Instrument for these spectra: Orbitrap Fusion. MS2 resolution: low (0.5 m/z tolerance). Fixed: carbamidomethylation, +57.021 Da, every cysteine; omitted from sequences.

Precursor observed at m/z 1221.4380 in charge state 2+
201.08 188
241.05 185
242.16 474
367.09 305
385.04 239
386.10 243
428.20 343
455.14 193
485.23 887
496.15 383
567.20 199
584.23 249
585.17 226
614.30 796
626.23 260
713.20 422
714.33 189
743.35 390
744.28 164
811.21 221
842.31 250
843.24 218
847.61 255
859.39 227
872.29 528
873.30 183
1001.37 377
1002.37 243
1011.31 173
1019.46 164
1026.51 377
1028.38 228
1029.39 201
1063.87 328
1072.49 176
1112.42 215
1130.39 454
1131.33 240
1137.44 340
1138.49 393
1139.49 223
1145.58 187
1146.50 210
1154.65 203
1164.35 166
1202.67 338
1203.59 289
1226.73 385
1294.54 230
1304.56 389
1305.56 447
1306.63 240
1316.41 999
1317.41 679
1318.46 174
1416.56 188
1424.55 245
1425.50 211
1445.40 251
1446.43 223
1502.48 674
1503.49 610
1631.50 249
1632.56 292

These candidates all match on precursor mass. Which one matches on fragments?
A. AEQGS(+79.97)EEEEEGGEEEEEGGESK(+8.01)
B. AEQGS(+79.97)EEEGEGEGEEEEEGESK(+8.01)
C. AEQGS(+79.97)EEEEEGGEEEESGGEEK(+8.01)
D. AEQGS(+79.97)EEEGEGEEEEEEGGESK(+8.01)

D, which is AEQGS(+79.97)EEEGEGEEEEEEGGESK(+8.01). In terms of matched b and y ions, the counts are 14 for A, 11 for B, 11 for C and 16 for D.

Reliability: 99%
Fragment ions: y2 = 242.16; y4 = 428.20; y5 = 485.23; y6 = 614.30; y7 = 743.35; y8 = 872.29; y9 = 1001.37; y10 = 1130.39; y12 = 1316.41; y13 = 1445.40; y14 = 1502.48; y15 = 1631.50; b2 = 201.08; b4 = 386.10; b7 = 811.21; y20-H3PO4²⁺ = 1072.49; b5-H3PO4 = 455.14; b6-H3PO4 = 584.23; b7-H3PO4 = 713.20; b8-H3PO4 = 842.31; b10-H3PO4 = 1028.38; y10-H2O or y20-H2O²⁺ = 1112.42; b7-H3PO4+i = 714.33; y7+i = 744.28; y8+i = 873.30; y9+i = 1002.37; y10+i = 1131.33; y12+i = 1317.41; y13+i = 1446.43; y14+i = 1503.49; y15+i = 1632.56